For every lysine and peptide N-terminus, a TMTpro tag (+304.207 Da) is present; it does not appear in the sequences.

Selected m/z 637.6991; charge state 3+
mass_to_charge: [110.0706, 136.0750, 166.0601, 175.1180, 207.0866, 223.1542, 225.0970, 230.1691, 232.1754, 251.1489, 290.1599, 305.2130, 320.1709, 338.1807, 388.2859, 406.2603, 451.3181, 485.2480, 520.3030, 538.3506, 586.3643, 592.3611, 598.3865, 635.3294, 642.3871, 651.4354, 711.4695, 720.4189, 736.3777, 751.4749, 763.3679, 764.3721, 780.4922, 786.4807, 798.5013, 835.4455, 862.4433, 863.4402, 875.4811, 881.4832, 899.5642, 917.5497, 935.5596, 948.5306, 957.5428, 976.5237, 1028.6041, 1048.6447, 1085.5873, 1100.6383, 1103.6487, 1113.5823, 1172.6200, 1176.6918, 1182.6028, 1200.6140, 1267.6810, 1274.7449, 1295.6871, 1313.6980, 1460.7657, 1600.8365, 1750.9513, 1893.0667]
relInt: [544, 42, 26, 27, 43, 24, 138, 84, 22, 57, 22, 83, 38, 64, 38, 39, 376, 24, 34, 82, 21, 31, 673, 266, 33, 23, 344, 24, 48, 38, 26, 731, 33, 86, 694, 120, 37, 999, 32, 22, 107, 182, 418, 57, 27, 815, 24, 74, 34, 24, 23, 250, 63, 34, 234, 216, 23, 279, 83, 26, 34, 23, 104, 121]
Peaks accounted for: imm. H at 110.0706, internal HS-H2O at 207.0866, internal IH-CO at 223.1542, internal HS at 225.0970, internal IH at 251.1489, tag ion at 305.2130, internal IHS-H2O at 320.1709, internal IHS at 338.1807, b1 at 406.2603, y1 at 451.3181, internal HSIF at 485.2480, b2 at 520.3030, y2 at 598.3865, b3 at 635.3294, y3 at 711.4695, a4 at 736.3777, b4 at 764.3721, y4-H2O at 780.4922, y4 at 798.5013, a5 at 835.4455, b5 at 863.4402, y5-H2O at 917.5497, y5 at 935.5596, a6 at 948.5306, b6 at 976.5237, y6 at 1048.6447, a7 at 1085.5873, b7 at 1113.5823, a8 at 1172.6200, b8-H2O at 1182.6028, b8 at 1200.6140, b9-H2O at 1295.6871, b9 at 1313.6980, b10 at 1460.7657
Top candidate: TNDEVIHSIFK
Confidence: 99%
Could also be: -
Mods: only the fixed ones; Calculated monoisotopic mass: 1910.0759 Da; Precursor mass error: -0.2 ppm; Bonds covered: 10 of 10; From protein: Transportin-3 (Tnpo3, Q6P2B1); Position in protein: 356-366; Protein's organism: Mus musculus

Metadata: In terms of species, the sample is from Mus musculus. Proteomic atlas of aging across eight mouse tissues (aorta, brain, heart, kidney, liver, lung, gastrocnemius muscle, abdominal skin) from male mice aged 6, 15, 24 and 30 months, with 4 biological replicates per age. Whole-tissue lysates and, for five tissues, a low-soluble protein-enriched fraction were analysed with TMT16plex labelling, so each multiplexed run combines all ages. Conditions of this sample: strain: C57BL/6J; genotype: wild type; mixed in run: ages 6, 15, 24 and 30 months. Cleavage enzyme: trypsin. The instrument used was Orbitrap Fusion Lumos.